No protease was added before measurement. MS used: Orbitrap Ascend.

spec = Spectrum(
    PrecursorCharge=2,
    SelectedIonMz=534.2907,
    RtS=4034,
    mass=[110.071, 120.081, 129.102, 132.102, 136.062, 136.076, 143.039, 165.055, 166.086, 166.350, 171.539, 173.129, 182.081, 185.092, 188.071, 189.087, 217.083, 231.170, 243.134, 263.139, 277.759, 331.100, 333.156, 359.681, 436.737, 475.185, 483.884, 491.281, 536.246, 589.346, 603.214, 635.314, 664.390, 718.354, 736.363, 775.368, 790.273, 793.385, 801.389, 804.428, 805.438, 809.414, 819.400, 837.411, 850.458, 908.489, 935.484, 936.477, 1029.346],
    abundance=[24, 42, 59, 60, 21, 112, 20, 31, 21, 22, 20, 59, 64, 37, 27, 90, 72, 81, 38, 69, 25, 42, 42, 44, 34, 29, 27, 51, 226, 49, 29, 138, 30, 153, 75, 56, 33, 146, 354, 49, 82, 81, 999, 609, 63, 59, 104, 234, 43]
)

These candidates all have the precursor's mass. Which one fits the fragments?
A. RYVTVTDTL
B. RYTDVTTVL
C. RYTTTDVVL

Result: B, RYTDVTTVL. Count of matched b and y ions: 2 for A, 7 for B and 4 for C.

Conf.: 98%
Assignments:
132.10,y1+ +L
231.17,y2+ +V
536.25,b4+
635.31,b5+ +V
736.36,b6+ +T
837.41,b7+ +T
936.48,b8+ +V
718.35,b6-H2O+
359.68,b6-H2O++
819.40,b7-H2O+
809.41,a7+
908.49,a8+
189.09,int. TD-CO
217.08,int. TD
136.08,Imm-Y